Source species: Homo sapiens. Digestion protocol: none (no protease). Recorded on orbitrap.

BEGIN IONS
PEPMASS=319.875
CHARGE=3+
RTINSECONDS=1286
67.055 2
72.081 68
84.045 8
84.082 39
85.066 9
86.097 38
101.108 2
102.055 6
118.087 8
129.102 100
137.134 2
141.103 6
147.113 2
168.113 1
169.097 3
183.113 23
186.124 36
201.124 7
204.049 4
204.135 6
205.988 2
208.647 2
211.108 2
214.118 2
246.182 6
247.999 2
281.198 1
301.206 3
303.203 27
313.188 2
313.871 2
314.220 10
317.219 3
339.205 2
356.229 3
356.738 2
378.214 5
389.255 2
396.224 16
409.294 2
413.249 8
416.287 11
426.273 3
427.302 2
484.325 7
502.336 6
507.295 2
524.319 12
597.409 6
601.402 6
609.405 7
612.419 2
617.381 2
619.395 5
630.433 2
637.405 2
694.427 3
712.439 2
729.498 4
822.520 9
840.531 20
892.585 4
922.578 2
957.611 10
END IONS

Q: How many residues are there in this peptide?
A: Peptide length = 9 residues.

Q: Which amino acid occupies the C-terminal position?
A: Valine (V).

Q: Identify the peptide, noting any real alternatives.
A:
1. EVKGKIGKV (99%)

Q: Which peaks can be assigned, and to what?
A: y1 +V = 118.087, y2 +K = 246.182, y3 +G = 303.203, y4 +I = 416.287, y4^2 = 208.647, y6 +GK = 601.402, y6^2 = 301.206, y7 +K = 729.498, b7 = 712.439, b8 +K = 840.531, y7-NH3^2 = 356.738, b2-H2O = 211.108, b3-H2O = 339.205, b4-H2O = 396.224, b5-H2O = 524.319, b6-H2O = 637.405, b7-H2O = 694.427, b8-H2O = 822.520, a1 = 102.055, a2 = 201.124, p-H2O^3 = 313.871, p = 957.611, int KG = 186.124, int KGK = 314.220, int GKIG = 356.229, int KGKI = 427.302, imm V = 72.081, imm E-H2O = 84.045, imm K-NH3 = 84.082, imm L/I = 86.097, imm K = 101.108

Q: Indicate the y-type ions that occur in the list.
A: y1, y2, y3, y4, y6 and y7.